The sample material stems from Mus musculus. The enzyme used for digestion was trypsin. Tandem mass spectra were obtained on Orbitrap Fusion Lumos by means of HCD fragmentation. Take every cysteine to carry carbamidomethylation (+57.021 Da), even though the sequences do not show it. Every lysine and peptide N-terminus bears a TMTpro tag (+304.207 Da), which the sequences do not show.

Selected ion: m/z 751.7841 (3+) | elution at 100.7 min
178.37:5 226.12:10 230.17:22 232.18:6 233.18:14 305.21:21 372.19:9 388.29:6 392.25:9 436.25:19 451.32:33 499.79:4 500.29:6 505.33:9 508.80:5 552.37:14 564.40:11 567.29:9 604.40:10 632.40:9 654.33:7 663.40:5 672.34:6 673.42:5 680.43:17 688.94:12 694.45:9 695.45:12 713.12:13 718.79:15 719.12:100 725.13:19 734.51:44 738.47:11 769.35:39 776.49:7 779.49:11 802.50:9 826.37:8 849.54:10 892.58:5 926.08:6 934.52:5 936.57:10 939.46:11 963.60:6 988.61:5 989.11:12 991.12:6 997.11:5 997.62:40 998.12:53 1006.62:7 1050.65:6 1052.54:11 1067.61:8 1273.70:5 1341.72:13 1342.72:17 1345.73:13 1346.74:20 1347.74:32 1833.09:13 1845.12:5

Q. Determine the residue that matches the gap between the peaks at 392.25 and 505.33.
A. Gap of 113.08 observed, consistent with residue mass 113.08 for leucine or isoleucine (L/I).

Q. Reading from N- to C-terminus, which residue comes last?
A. Residue: lysine (K).

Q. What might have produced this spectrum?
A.
- SLVS(ph)KGTLVQTK: very strong

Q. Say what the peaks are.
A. y1 at 451.32, y2 at 552.37, y3 at 680.43, y4 at 779.49, y5 at 892.58, y7 at 1050.65, b1 at 392.25, b2 at 505.33, b3 at 604.40, y3-17 at 663.40, y9-98^2 at 776.49, b4-98 at 673.42, b7-98^2 at 632.40, b8-98^2 at 688.94, b9-98^2 at 738.47, b10-98^2 at 802.50, prec-98^3 at 719.12, intact tag at 305.21

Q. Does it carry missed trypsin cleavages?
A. 1, located after K5.

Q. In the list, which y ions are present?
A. y1, y2, y3, y4, y5 and y7.